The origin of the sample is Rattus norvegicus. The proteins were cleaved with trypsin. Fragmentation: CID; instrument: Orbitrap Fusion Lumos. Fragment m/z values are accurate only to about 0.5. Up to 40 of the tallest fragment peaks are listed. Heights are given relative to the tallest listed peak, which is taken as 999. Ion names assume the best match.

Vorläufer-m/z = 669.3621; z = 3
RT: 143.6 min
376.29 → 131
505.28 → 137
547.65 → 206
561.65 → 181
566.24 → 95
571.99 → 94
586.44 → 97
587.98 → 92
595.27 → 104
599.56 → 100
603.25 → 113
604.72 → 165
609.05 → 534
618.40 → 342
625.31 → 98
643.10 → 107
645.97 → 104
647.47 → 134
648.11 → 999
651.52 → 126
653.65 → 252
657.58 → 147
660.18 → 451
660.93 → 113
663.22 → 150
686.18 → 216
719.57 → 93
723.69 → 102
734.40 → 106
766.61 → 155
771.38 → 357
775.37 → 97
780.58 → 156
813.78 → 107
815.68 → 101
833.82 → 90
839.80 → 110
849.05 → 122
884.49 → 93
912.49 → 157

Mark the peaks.
505.28 b7 2+, 609.05 b14 3+, 618.40 b9 2+, 660.18 b4, 771.38 y6, 775.37 b5, 780.58 b12 2+, 815.68 y14 2+, 849.05 b13 2+, 884.49 y7, 912.49 b6

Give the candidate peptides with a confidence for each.
(+229.16)-M(+15.99)IGLDHPLIPVQHQY
Conf.: almost certain
Also possible: nothing close

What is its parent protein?
Dimethylglycine dehydrogenase, mitochondrial (Dmgdh, Q63342), residues 251 to 265.